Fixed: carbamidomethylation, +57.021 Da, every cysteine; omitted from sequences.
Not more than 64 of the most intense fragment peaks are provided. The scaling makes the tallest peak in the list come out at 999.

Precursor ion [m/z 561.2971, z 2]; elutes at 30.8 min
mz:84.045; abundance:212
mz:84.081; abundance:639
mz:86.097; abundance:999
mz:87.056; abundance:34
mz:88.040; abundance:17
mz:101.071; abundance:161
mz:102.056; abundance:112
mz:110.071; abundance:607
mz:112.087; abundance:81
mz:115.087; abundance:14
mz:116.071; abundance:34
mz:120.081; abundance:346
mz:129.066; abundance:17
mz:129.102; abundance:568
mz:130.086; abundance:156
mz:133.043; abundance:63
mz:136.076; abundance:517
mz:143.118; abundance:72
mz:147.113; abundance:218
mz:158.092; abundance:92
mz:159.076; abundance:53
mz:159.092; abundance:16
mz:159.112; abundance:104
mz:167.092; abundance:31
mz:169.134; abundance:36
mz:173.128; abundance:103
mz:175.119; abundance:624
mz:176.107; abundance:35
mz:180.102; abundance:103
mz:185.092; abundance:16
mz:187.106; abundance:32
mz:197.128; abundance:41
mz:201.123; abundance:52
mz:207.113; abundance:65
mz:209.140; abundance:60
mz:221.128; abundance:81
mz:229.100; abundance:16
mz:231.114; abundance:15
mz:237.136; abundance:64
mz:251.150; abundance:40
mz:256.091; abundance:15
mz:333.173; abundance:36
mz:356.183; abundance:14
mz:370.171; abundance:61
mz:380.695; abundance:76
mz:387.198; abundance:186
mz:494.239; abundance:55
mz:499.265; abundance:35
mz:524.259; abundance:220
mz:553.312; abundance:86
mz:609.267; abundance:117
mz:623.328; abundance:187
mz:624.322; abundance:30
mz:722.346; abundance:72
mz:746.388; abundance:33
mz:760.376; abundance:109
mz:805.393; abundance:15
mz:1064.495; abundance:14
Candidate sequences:
#1 FTLHVHPDR - confident
Modifications: none
Precursor mass error: +1.7 ppm
Intensity explained: 49%
Bonds covered: 5 of 8
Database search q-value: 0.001
Observed mass: 1120.580 Da
Peak annotations:
Imm-L/I	86.097
Imm-D	88.040
Imm-H	110.071
Imm-R-NH3	112.087
Imm-F	120.081
y1-NH3	158.092
y1	175.119
internal HV-CO	209.140
a2	221.128
b2-H2O	231.114
internal HV	237.136
internal LH	251.150
y3-NH3	370.171
y6++	380.695
y3	387.198
b4	499.265
y4	524.259
y5	623.328
y6	760.376

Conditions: Organism: Arabidopsis thaliana. The protease used was trypsin. MS used: Q Exactive.